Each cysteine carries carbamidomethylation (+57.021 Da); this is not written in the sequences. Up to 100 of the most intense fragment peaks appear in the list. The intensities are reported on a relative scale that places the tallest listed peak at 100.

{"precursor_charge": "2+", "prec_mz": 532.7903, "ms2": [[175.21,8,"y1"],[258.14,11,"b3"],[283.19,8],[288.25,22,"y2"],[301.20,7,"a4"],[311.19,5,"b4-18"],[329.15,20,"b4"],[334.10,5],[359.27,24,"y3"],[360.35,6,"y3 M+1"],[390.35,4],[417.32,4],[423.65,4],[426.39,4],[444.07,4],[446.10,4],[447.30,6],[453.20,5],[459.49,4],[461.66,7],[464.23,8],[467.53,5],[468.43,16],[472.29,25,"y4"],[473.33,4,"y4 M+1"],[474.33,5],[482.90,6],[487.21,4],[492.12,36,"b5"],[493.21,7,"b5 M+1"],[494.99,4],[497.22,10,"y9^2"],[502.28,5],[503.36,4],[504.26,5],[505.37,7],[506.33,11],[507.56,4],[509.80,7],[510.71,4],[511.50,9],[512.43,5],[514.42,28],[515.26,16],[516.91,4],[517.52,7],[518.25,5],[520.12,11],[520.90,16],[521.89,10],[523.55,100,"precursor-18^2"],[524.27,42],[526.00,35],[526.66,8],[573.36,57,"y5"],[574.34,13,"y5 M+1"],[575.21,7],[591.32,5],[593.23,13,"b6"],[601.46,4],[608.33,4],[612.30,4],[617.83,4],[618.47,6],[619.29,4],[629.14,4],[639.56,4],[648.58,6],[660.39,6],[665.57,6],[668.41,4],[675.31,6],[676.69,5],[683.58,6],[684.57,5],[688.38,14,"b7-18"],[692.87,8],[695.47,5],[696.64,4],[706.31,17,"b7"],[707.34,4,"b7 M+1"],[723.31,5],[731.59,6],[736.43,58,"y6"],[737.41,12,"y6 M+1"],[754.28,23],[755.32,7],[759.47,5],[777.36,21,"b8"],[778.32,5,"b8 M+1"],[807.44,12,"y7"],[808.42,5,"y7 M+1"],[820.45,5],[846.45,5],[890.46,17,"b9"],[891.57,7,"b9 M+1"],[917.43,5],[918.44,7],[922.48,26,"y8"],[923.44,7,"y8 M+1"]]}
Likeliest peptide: AADAYTLAIR
Conf.: confident
Mods: none
Precursor mass error: -0.2 ppm
Matched intensity: 52%
Bonds covered: 9 of 9
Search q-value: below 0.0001
Residues whose order the peaks leave open: none

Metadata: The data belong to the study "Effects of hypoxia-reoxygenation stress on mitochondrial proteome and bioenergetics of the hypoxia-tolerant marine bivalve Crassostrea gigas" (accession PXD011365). The sample material stems from Magallana gigas. Conditions of this sample: material: gill mitochondria; extract: phosphoprotein-enriched mitochondrial proteins. Digest: trypsin. Expect fragment mass errors of up to 0.5 m/z.